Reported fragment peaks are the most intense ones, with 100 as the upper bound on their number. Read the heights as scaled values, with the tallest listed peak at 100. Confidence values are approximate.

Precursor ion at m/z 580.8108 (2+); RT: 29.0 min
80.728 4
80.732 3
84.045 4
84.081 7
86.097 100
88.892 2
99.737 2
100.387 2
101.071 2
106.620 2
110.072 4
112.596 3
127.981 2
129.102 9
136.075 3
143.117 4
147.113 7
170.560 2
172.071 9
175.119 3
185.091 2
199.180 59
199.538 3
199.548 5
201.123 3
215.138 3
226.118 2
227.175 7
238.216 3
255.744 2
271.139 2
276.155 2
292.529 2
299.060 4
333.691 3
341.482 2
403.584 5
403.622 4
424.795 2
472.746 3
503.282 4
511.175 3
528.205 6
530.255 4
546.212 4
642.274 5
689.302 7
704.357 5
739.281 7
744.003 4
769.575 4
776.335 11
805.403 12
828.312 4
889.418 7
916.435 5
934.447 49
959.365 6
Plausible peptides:
1) LIETSNNIEK | almost certain
Modified residues: none; Molecular formula: C49H85N13O19; Theoretical neutral mass: 1159.6085 Da; Bonds covered: 6 of 9; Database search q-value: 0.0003; Protein: Abl-binding protein-related (A0A3Q0KIR9); Position in protein: 13-22; Order taken from the database: S5-N6, N7-I8
Identified fragments:
- 84.045: E-H2O immonium
- 84.081: K-NH3 immonium
- 86.097: L/I immonium
- 129.102: y1-H2O
- 147.113: y1
- 199.180: a2
- 227.175: b2
- 276.155: y2
- 503.282: y4
- 704.357: y6
- 805.403: y7
- 916.435: y8-H2O
- 934.447: y8

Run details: Organism of origin: Schistosoma mansoni. Reanalysis of shotgun proteomics data from dissected esophageal fragments of adult Schistosoma mansoni worms, aimed at characterising esophageal gland proteins (such as MEG proteins) as potential vaccine antigens. The original design compared esophageal fragments with the posterior male body as a reference proteome. Sample details: material: esophageal fragment of adult worm; time: adult, 45 days after mouse infection. Proteins were proteolysed with trypsin. Analysis was carried out on Q Exactive HF.